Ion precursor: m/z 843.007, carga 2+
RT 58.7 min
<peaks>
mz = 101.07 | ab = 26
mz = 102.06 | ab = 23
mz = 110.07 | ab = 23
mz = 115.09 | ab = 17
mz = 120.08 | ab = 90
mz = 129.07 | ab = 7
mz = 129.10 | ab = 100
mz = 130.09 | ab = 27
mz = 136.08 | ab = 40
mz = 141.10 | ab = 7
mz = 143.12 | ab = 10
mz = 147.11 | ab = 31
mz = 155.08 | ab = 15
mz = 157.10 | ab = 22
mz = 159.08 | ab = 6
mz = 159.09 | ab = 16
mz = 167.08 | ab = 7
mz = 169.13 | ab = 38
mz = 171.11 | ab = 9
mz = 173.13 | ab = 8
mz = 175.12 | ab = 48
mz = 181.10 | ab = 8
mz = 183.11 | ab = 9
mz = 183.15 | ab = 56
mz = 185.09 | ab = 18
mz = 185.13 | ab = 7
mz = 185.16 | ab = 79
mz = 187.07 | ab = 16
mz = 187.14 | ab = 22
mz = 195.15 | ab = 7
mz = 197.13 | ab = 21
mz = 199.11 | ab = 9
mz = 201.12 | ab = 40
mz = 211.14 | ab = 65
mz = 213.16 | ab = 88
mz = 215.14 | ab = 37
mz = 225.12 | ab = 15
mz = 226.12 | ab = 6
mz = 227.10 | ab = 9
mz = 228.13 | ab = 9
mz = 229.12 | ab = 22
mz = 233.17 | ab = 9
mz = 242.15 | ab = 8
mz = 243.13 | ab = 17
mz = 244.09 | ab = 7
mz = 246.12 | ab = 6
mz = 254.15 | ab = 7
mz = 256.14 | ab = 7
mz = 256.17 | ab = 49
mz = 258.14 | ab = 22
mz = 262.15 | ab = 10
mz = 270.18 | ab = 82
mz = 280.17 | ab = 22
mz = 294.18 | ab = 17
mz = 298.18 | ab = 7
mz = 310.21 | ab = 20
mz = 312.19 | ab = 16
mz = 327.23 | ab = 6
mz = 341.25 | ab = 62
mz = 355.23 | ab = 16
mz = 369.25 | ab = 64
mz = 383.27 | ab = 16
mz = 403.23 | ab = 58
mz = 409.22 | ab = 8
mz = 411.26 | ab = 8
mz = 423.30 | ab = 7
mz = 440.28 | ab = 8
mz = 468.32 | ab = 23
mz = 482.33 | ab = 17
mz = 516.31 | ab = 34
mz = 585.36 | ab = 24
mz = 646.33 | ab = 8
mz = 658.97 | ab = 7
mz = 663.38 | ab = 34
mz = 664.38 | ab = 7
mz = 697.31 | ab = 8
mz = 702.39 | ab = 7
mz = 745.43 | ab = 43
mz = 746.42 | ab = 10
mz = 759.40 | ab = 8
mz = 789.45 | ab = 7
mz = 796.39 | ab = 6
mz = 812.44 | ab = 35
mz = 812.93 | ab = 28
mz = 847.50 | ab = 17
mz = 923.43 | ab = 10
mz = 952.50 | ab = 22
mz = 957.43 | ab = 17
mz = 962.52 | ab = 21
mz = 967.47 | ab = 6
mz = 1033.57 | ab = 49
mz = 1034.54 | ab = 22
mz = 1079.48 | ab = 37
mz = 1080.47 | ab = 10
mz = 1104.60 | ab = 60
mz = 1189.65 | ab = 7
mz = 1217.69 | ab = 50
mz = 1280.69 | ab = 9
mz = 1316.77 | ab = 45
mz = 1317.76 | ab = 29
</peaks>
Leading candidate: LVGVVLAADALFIGAQK, 99%
Mods: none; Molecular formula: C79H133N19O21; Calculated mass: 1683.9923 Da; Share of listed intensity explained: 48%; Residues whose order the peaks leave open: L1-V2, A10-L11, G14-Q16
Assignments: y1+ = 147.11 | y4+ = 403.23 | y5+ = 516.31 | y6+ = 663.38 | y8+ = 847.50 | y9+ = 962.52 | y10+ = 1033.57 | y11+ = 1104.60 | y12+ = 1217.69 | y13+ = 1316.77 | b2+ = 213.16 | b3+ = 270.18 | b4+ = 369.25 | b5+ = 468.32 | y1-H2O+ = 129.10 | y1-NH3+ = 130.09 | y2-NH3+ = 258.14 | b2-H2O+ = 195.15 | a2+ = 185.16 | a4+ = 341.25 | internal IGA = 242.15 | internal VGV = 256.17 | internal VGVV = 355.23 | internal VVLA = 383.27 | imm(Q) = 101.07 | imm(F) = 120.08

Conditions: Species of origin: Nicotiana benthamiana. Experimental condition: material: leaf GFP affinity capture eluate; extract: GFP-Trap pull-down, in-gel trypsin digest. The digesting enzyme was trypsin. Instrument used: Q Exactive.